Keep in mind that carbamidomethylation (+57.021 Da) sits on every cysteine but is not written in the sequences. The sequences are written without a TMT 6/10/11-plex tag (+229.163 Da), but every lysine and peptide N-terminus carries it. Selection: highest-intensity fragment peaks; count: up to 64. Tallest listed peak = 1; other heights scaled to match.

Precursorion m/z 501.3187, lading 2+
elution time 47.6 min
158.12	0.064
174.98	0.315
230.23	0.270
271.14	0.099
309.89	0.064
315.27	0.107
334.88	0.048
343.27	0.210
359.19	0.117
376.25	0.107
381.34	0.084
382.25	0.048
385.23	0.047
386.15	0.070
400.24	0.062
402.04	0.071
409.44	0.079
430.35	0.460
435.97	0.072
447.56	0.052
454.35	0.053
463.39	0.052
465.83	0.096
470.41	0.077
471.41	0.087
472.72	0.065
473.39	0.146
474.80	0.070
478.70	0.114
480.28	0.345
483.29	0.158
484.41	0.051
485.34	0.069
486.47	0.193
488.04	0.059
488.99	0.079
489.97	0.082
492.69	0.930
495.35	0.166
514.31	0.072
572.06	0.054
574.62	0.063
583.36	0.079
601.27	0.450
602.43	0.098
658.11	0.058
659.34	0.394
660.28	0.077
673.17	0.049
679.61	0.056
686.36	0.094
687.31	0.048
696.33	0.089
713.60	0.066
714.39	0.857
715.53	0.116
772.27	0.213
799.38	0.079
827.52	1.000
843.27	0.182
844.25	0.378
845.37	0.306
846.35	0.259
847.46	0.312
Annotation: 174.98: y1; 659.34: y6; 343.27: b1; 400.24: b2; 514.31: b3; 601.27: b4; 714.39: b5; 827.52: b6; 158.12: y1-NH3; 271.14: y2-NH3; 583.36: b4-H2O; 696.33: b5-H2O; 315.27: a1; 686.36: a5; 492.69: parent-H2O^2; 660.28: y6 M+1; 715.53: b5 M+1
Peptide candidates:
1. LGNSLLR	0.75

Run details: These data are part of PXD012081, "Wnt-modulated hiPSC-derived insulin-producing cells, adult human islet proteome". Sample origin: Homo sapiens. Experimental condition: run type: fraction series; material: hiPSC-derived pancreatic endocrine cells and adult pancreatic islets (mixed in TMT pool); extract: basic pH reversed-phase peptide fraction. Protease: trypsin. Fragmentation was carried out by CID, with Orbitrap Fusion as the instrument. Expect fragment mass errors of up to 0.5 m/z.